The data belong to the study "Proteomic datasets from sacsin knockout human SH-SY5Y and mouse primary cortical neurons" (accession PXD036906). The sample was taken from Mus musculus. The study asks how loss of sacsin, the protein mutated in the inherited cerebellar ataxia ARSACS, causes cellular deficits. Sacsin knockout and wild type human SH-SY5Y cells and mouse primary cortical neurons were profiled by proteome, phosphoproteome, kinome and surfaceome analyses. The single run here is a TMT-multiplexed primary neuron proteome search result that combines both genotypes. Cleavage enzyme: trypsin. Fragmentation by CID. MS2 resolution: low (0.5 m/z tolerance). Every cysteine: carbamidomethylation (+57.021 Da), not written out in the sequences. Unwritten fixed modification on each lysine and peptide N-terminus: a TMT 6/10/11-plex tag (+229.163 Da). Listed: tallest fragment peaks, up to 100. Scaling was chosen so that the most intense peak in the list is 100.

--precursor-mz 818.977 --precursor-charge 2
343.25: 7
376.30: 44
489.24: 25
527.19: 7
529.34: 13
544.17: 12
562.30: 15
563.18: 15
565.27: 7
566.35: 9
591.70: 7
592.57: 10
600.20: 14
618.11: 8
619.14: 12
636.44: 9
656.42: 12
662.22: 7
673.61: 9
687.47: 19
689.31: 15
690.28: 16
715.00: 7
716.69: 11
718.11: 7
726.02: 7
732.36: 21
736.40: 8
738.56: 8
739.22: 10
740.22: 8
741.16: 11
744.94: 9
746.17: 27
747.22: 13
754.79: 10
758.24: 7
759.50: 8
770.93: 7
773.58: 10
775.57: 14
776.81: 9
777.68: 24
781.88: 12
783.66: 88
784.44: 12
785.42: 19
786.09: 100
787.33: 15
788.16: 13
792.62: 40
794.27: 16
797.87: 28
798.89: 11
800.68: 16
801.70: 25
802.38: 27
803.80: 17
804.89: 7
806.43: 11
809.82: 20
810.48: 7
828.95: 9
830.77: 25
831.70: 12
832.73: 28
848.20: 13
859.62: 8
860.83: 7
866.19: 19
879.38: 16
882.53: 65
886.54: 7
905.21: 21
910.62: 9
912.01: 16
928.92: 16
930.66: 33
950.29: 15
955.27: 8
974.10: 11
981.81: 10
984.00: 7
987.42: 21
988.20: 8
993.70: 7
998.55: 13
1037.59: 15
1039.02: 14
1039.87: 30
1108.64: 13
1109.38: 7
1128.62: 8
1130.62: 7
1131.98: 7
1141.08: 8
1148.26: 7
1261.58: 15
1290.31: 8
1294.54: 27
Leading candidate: LWASAFGGEIK [0.99]
PTMs: only the fixed ones | Theoretical neutral mass: 1635.9390 Da | Explained intensity: 18% | Taxon: Mus musculus | Measured neutral mass: 1635.939 Da | Residues whose order the peaks leave open: G7-E9
Fragment annotation:
ion	m/z
b1	343.25
y1	376.30
y2	489.24
b2	529.34
b3	600.20
b4	687.47
y5	732.36
b5	758.24
prec-H2O(2+)	809.82
y6	879.38
y7	950.29
y8	1037.59
y9	1108.64
b9-H2O	1130.62
b10	1261.58
y10	1294.54